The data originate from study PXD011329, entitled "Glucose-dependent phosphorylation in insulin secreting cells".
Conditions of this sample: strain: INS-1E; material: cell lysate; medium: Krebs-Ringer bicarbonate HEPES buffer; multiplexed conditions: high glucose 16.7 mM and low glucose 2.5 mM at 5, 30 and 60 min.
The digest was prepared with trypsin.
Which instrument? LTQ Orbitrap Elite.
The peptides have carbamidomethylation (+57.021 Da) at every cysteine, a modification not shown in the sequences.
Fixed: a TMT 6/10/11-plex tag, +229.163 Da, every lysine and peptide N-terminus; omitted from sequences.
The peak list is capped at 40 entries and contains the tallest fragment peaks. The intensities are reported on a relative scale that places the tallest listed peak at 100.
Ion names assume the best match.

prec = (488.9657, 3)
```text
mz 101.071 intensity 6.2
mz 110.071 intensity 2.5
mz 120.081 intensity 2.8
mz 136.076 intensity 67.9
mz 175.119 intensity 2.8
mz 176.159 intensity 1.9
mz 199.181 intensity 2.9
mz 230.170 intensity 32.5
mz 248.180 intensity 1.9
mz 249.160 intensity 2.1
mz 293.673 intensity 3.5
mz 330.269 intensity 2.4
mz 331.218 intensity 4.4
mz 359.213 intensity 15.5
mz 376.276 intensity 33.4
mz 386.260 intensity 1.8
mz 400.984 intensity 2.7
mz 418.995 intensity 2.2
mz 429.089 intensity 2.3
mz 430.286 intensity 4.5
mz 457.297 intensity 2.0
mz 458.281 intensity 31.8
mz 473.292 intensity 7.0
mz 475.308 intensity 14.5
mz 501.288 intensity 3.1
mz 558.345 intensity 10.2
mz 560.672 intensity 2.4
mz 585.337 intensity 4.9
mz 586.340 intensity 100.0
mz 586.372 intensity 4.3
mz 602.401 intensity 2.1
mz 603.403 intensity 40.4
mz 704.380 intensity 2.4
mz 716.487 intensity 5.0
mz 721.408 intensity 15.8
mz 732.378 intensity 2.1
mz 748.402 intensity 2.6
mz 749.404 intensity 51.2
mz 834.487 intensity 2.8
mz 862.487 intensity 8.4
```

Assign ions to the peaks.
y1 (376.276), y3 (603.403), y4 (716.487), b1 (359.213), b2 (458.281), b3 (586.340), b4 (749.404), b5 (862.487), y2-17 (473.292), y3-17 (586.372), b4-17 (732.378), a1 (331.218), a2 (430.286), a3 (558.345), a4 (721.408), a5 (834.487), imm Q (101.071), imm Y (136.076), intact tag (230.170)

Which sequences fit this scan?
EVQYLLNK
Probability: 99%
Lower-ranked matches: none close

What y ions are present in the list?
y1, y3 and y4.